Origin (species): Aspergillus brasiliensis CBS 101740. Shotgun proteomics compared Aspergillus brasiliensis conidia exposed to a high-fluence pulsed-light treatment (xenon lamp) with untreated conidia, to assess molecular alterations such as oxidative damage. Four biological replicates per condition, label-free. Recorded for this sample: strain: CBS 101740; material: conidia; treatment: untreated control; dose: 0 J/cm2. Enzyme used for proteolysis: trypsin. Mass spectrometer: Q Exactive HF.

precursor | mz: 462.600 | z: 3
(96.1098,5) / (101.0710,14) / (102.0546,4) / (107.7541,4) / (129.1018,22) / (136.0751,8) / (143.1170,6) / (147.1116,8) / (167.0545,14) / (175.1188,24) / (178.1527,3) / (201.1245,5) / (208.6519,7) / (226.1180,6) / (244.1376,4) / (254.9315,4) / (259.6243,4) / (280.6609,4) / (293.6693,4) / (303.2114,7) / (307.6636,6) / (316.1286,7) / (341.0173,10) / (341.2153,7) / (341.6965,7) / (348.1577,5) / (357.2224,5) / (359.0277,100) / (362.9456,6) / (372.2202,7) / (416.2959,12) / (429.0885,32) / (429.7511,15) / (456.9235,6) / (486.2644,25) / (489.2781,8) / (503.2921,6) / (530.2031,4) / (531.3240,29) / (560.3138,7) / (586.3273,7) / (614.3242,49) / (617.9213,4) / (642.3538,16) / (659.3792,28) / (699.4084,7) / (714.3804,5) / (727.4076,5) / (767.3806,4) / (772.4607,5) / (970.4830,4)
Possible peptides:
  SRLEQIQDLKR, confident
Mods: none; Calculated mass: 1384.7787 Da; Intensity explained: 44%; Stretches of unproven order: S1-R2
What each peak is: imm. Q at 101.0710; imm. E at 102.0546; y1 at 175.1188; y3++ at 208.6519; b2 at 244.1376; y2 at 303.2114; b5++ at 307.6636; b3 at 357.2224; y3 at 416.2959; p-NH3+++ at 456.9235; b4 at 486.2644; y4 at 531.3240; a5 at 586.3273; b5 at 614.3242; y5-NH3 at 642.3538; y5 at 659.3792; a6 at 699.4084; b6 at 727.4076; y6 at 772.4607; b8 at 970.4830